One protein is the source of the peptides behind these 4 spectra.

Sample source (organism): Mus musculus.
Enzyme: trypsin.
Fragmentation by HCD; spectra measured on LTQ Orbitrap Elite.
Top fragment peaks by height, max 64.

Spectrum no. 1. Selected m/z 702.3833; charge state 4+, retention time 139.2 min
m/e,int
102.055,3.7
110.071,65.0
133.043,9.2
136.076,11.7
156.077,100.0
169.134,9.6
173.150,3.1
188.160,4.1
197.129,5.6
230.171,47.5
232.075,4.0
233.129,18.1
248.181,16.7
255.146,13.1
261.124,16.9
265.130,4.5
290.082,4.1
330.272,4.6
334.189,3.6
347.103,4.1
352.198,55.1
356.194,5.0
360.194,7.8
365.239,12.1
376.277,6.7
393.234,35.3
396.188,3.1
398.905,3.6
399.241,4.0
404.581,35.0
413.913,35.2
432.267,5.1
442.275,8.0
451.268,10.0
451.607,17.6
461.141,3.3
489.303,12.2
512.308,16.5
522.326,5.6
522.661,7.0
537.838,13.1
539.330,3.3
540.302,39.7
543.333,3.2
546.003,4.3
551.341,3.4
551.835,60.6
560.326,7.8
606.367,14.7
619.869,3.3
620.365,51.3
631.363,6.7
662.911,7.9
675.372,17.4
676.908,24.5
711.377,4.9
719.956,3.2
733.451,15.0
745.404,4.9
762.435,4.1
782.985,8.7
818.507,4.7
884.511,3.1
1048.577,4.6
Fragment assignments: y1 +H = 156.077, y2 +V = 255.146, y3 +P = 352.198, y4 +V = 451.268, y6 +PY = 711.377, y6 2+ = 356.194, b2 +(tmt)-TT = 432.267, b3 +Q = 560.326, b4 +A = 631.363, b5 +N = 745.404, b6 2+ +K(tmt) = 551.835, b7 2+ +H = 620.365, b7 3+ = 413.913, b8 2+ +I = 676.908, b8 3+ = 451.607, b9 2+ +I = 733.451, b9 3+ = 489.303, b10 2+ +V = 782.985, b10 3+ = 522.326, b11 2+ +A = 818.507, b11 3+ = 546.003, b15 2+ = 1048.577, y3-H2O = 334.189, internal VP-CO = 169.134, internal VP = 197.129, internal AC(cam) = 232.075, internal PY-CO = 233.129, internal PY = 261.124, internal C(cam)E = 290.082, internal C(cam)EG = 347.103, internal PYV = 360.194, imm. E = 102.055, imm. H = 110.071, imm. C(cam) = 133.043, imm. Y = 136.076, tag ion = 230.171, b10 3+ M+1 = 522.661
Interpretation: (tmt)-TTQANK(tmt)HIIVAC(cam)EGNPYVPVH (confident, 99%)

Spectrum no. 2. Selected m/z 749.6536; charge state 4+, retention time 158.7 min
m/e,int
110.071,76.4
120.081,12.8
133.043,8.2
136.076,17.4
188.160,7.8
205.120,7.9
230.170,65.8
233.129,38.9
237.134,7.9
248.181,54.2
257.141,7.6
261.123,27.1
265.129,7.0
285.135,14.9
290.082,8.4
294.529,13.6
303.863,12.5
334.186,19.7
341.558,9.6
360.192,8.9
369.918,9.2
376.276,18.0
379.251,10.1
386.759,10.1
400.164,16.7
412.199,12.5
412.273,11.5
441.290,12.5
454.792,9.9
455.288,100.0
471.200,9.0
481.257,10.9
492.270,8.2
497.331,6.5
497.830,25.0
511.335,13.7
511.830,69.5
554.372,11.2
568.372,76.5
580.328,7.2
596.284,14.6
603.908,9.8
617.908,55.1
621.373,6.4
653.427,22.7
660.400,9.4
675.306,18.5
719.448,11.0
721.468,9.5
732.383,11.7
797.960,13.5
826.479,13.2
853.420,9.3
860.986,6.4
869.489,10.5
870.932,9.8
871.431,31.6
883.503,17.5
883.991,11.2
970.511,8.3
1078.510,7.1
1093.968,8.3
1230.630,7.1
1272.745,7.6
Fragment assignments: y2 +SV = 205.120, y6 = 675.306, y8 +PV = 871.431, y9 +V = 970.511, y11 +PY = 1230.630, b3 2+ +(tmt)-ANK(tmt) = 386.759, b4 2+ +H = 455.288, b4 3+ = 303.863, b5 2+ +I = 511.830, b5 3+ = 341.558, b6 2+ +I = 568.372, b6 3+ = 379.251, b7 2+ +V = 617.908, b7 3+ = 412.273, b8 2+ +A = 653.427, b10 2+ +C(cam)E = 797.960, b11 2+ +G = 826.479, b12 2+ +N = 883.503, y8-H2O = 853.420, internal PY-CO = 233.129, internal VH = 237.134, internal HF-CO = 257.141, internal PY = 261.123, internal HF = 285.135, internal C(cam)E = 290.082, internal PVH = 334.186, internal PYV = 360.192, internal HFD = 400.164, internal HFDA = 471.200, internal PVHF = 481.257, internal PVHFD = 596.284, imm. H = 110.071, imm. F = 120.081, imm. C(cam) = 133.043, imm. Y = 136.076, tag ion = 230.170
Interpretation: (tmt)-ANK(tmt)HIIVAC(cam)EGNPYVPVHFDASV (confident, 99%)

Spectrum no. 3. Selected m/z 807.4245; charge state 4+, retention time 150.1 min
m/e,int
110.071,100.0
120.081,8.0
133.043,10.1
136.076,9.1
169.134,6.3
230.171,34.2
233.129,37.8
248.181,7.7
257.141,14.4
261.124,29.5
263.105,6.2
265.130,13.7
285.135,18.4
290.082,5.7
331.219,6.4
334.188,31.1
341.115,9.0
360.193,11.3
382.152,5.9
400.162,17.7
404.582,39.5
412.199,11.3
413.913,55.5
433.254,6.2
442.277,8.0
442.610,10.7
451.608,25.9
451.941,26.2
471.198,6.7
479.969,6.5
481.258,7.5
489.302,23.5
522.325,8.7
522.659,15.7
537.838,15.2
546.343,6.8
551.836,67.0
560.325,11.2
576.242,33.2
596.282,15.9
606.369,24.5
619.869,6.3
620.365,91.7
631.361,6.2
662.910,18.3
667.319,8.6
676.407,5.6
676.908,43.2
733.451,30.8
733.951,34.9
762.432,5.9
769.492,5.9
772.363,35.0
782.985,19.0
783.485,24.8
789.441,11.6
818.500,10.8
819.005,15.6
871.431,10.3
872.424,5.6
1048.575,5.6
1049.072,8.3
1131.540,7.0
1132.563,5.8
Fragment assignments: y5 = 576.242, y7 +PV = 772.363, y8 +V = 871.431, y10 +PY = 1131.540, b1 +(tmt)-T = 331.219, b3 +TQ = 560.325, b4 +A = 631.361, b6 2+ +NK(tmt) = 551.836, b7 2+ +H = 620.365, b7 3+ = 413.913, b8 2+ +I = 676.908, b8 3+ = 451.608, b9 2+ +I = 733.451, b9 3+ = 489.302, b10 2+ +V = 782.985, b10 3+ = 522.325, b11 2+ +A = 818.500, b15 2+ = 1048.575, internal PY-CO = 233.129, internal HF-CO = 257.141, internal PY = 261.124, internal FD = 263.105, internal HF = 285.135, internal C(cam)E = 290.082, internal PVH = 334.188, internal PYV = 360.193, internal HFD = 400.162, internal VPVH = 433.254, internal HFDA = 471.198, internal PVHF = 481.258, internal PVHFD = 596.282, internal PVHFDA = 667.319, imm. H = 110.071, imm. F = 120.081, imm. C(cam) = 133.043, imm. Y = 136.076, tag ion = 230.171, b8 3+ M+1 = 451.941, b10 3+ M+1 = 522.659, b9 2+ M+1 = 733.951, b10 2+ M+1 = 783.485, b11 2+ M+1 = 819.005, b15 2+ M+1 = 1049.072
Interpretation: (tmt)-TTQANK(tmt)HIIVAC(cam)EGNPYVPVHFDAS (confident, 99%)

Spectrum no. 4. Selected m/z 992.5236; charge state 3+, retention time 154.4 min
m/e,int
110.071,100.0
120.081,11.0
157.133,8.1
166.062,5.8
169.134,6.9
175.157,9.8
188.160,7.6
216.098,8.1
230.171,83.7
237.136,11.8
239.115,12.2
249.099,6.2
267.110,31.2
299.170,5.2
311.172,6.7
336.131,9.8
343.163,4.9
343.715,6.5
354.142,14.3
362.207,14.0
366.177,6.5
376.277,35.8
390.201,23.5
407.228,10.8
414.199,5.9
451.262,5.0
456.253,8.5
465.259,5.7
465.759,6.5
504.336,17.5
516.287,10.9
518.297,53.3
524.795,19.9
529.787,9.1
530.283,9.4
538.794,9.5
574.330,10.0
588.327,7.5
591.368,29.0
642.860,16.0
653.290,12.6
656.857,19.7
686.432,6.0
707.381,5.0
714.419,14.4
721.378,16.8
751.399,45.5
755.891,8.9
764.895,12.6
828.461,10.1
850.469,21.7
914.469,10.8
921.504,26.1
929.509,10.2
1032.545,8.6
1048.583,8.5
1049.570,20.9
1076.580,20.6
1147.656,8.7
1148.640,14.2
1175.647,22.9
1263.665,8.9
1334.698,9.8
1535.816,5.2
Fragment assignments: y1 +K(tmt) = 376.277, y2 +Q = 504.336, y3 +S = 591.368, y4 +C(cam) = 751.399, y5 +V = 850.469, y6 +A = 921.504, y7 +Q = 1049.570, y8 +V = 1148.640, y9 +D = 1263.665, y10 +A = 1334.698, b2 +C(cam)K(tmt) = 518.297, b4 +PV = 714.419, b5 +N = 828.461, b6 +T = 929.509, b6 2+ = 465.259, b7 +F = 1076.580, b7 2+ = 538.794, b8 +V = 1175.647, b8 2+ = 588.327, b9 2+ +H = 656.857, b10 2+ +E = 721.378, b11 2+ +S = 764.895, b14 2+ +LAD = 914.469, y7-NH3 = 1032.545, b3-H2O 2+ = 299.170, b6-H2O 2+ = 456.253, b7-H2O 2+ = 529.787, b7-NH3 2+ = 530.283, b11-H2O 2+ = 755.891, a7 = 1048.583, a8 = 1147.656, internal NT = 216.098, internal VH = 237.136, internal HE-CO = 239.115, internal HE-H2O = 249.099, internal HE = 267.110, internal PVN = 311.172, internal HES-H2O = 336.131, internal DVQ = 343.163, internal HES = 354.142, internal VHE = 366.177, internal ADVQ = 414.199, imm. H = 110.071, imm. F = 120.081, tag ion = 230.171, b6 2+ M+1 = 465.759
Interpretation: C(cam)K(tmt)PVNTFVHESLADVQAVC(cam)SQK(tmt) (confident, 98%)

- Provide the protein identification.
  Ribonuclease pancreatic (RNASE1, P61823, Bos taurus).

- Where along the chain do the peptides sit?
  CKPVNTFVHESLADVQAVCSQK (66-87), TTQANKHIIVACEGNPYVPVH (125-145), TTQANKHIIVACEGNPYVPVHFDAS (125-149), ANKHIIVACEGNPYVPVHFDASV (128-150).

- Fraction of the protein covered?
  That is 48 of 150 residues, so 32%.